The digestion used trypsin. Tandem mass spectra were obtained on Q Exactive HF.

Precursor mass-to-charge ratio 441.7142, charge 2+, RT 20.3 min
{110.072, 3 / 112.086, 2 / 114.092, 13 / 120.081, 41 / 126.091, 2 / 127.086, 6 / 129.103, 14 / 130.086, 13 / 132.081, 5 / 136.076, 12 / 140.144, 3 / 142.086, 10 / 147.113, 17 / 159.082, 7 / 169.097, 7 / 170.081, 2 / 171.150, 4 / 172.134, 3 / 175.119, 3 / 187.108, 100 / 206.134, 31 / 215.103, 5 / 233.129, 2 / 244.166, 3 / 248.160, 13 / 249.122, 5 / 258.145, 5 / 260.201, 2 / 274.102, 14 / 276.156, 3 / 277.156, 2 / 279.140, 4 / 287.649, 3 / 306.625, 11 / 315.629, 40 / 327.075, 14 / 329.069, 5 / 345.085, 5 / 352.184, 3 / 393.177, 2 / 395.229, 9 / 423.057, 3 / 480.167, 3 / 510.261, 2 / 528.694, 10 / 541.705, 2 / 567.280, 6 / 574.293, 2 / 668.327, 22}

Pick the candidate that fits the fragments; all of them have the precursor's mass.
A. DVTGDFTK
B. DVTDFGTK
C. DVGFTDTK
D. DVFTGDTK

Select A (DVTGDFTK).

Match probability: 99%
What each peak is: immonium F (120.081) | y(1)-H2O+ (129.103) | y(1)-NH3+ (130.086) | y(1)+ (147.113) | a(2)+ (187.108) | b(2)+ (215.103) | y(2)+ (248.160) | internal FT (249.122) | internal VTG (258.145) | internal TGD (274.102) | y(3)+ (395.229) | y(4)+ (510.261) | y(5)+ (567.280) | y(6)+ (668.327)